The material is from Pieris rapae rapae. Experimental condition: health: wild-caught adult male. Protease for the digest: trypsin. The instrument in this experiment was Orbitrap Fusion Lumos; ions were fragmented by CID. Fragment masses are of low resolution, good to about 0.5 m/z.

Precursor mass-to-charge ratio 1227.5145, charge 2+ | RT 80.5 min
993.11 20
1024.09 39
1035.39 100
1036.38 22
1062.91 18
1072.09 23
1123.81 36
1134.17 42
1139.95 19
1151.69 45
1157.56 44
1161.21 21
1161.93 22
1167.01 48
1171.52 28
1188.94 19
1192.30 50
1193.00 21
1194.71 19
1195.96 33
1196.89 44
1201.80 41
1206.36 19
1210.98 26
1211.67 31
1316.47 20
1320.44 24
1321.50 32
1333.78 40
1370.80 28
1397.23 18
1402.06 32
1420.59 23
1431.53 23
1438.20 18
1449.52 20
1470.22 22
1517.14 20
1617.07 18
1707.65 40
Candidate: NADMGEEMQQDAVDC[Carbamidomethyl]ATQALEK
Estimated confidence: possible
Alternative assignments: nothing close
Measured neutral mass: 2453.014 Da
Assigned peaks: 1035.39 [y9] | 1134.17 [b10] | 1707.65 [y15] | 1320.44 [y12 or b12] | 1431.53 [y13-NH3] | 1036.38 [y9 iso1]